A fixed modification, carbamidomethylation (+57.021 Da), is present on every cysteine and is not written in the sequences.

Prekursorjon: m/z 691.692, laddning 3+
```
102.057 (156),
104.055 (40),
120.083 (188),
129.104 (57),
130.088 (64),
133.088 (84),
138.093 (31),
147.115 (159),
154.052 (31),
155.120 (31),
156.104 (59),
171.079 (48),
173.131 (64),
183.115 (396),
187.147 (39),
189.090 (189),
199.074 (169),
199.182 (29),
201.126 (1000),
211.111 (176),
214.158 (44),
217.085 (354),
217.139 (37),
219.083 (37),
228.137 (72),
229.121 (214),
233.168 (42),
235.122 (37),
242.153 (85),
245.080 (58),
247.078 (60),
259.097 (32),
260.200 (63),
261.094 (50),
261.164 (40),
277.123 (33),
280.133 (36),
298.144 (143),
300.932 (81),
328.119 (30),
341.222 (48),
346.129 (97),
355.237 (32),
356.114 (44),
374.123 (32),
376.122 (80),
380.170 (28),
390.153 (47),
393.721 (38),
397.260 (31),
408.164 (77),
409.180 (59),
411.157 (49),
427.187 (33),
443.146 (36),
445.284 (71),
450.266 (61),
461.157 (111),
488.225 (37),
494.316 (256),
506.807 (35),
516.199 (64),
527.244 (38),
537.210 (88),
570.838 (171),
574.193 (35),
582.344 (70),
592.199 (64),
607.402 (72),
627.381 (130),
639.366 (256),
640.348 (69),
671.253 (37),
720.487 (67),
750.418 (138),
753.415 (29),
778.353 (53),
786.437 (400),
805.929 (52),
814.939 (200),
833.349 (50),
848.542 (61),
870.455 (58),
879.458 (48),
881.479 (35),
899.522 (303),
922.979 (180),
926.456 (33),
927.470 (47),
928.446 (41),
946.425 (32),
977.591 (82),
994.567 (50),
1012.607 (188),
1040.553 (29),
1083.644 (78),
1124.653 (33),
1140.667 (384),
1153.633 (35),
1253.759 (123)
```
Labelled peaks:
147.115  y1 +K
260.200  y2 +I
445.284  y4 +NA
582.344  y5 +H
639.366  y6 +G
786.437  y7 +F
393.721  y7^2
899.522  y8 +L
450.266  y8^2
1012.607  y9 +L
506.807  y9^2
1083.644  y10 +A
1140.667  y11 +G
570.838  y11^2
1253.759  y12 +L
627.381  y12^2
750.418  y14^2 +DM
814.939  y15^2 +E
879.458  y16^2 +E
922.979  y17^2 +S
229.121  b2 +EV
129.104  y1-18
130.088  y1-17
805.929  y15-18^2
870.455  y16-18^2
211.111  b2-18
298.144  b3-18
427.187  b4-18
102.057  a1
201.126  a2
189.090  internal SE-28
199.074  internal SE-18
217.085  internal SE
219.083  internal DM-28
233.168  internal LF-28
242.153  internal LGA
245.080  internal ED
247.078  internal DM
259.097  internal EE
261.164  internal LF
328.119  internal SEE-18
346.129  internal SEE
355.237  internal LGAL
356.114  internal EED-18
374.123  internal EED
376.122  internal EDM
461.157  internal SEED
104.055  Imm-M
120.083  Imm-F
Best hit: EVSEEDMLGALLFGHNAIK
Conf.: 50%
Runners-up: EVSEEDMLGALIFGHNAIK (50%)
The sequence fits with Ile and with Leu.
Neutral mass: 2072.054 Da

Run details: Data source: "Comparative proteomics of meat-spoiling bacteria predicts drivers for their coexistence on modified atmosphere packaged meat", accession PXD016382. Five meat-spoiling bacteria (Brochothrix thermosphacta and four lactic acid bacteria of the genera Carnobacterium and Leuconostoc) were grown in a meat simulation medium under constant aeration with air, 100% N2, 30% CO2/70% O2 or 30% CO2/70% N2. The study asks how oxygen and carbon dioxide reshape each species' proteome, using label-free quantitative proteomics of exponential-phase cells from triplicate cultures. Experimental condition: material: bacterial cells; medium: meat simulation medium; time: exponential growth phase. The digesting enzyme was trypsin. Peptides were fragmented with HCD and the spectra were recorded on Q Exactive HF-X.